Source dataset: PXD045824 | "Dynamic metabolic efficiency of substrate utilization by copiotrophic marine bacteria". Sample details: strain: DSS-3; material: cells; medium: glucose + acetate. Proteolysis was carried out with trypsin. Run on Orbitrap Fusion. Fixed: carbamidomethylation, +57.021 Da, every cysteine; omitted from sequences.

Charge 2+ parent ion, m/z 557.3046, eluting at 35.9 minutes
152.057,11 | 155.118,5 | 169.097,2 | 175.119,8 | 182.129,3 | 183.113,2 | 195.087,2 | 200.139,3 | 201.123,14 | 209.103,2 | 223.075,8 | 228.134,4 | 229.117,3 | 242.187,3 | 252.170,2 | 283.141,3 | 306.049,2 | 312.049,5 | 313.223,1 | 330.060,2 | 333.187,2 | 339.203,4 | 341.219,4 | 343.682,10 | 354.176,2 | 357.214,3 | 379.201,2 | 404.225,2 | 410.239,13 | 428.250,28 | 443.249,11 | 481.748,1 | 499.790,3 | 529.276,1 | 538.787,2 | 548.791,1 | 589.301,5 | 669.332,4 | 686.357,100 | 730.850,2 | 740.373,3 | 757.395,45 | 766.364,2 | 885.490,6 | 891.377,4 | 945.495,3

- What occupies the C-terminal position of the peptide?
  The residue is arginine (R).

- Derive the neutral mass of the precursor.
  Result 1112.595 Da; calc: (m/z − 1.00728) × 2.

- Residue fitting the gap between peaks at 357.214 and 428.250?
  The gap comes to 71.036. The residue that fits is alanine (A), residue mass 71.037.

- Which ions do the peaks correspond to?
  175.119  y1 +R
333.187  y3 +GT
404.225  y4 +A
589.301  y6 +GQ
686.357  y7 +P
343.682  y7²⁺
757.395  y8 +A
379.201  y8²⁺
885.490  y9 +K
443.249  y9²⁺
499.790  y10²⁺ +L
229.117  b2 +DL
357.214  b3 +K
428.250  b4 +A
669.332  y7-NH3
740.373  y8-NH3
339.203  b3-H2O
410.239  b4-H2O
201.123  a2
548.791  parent-NH3²⁺
169.097  internal-AP
200.139  internal-KA
242.187  internal-LK
283.141  internal-PGQ
313.223  internal-LKA
354.176  internal-APGQ

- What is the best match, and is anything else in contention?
  DLKAPGQAGTR 99%